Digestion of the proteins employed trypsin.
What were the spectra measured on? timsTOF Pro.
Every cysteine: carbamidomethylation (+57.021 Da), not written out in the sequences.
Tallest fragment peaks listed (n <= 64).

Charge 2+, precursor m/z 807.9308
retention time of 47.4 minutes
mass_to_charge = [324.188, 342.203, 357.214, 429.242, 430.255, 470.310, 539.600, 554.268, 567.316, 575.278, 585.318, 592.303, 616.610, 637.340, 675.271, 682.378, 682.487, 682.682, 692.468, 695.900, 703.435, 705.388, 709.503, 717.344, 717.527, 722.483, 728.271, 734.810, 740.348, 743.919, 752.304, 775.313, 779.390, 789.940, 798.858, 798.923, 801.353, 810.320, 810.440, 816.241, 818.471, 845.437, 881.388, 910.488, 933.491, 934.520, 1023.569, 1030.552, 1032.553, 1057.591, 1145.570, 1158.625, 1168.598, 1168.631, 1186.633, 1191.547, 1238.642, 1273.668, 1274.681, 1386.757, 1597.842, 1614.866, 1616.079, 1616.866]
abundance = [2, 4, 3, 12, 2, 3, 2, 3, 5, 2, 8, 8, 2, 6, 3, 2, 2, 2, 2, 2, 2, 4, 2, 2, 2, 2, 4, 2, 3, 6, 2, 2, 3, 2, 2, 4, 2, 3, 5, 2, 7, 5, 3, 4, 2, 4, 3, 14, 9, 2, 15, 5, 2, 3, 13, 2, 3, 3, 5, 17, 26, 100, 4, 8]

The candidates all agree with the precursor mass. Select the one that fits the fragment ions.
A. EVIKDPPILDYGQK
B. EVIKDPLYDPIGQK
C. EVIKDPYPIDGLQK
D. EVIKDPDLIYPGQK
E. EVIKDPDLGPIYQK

Which one? D, EVIKDPDLIYPGQK.

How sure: confident
Explained peaks: {"b3-18": 324.19, "b3": 342.20, "internal IKD": 357.21, "y4": 429.24, "b5-18": 567.32, "y5-17": 575.28, "b5": 585.32, "y5": 592.30, "y11(2+)": 637.34, "b6": 682.38, "y6": 705.39, "b7-18": 779.39, "precursor-18(2+)": 798.92, "y7": 818.47, "b8": 910.49, "y8": 933.49, "b9": 1023.57, "y9": 1030.55, "y10": 1145.57, "b10-18": 1168.63, "b10": 1186.63, "y11": 1273.67, "y12": 1386.76, "precursor": 1614.87}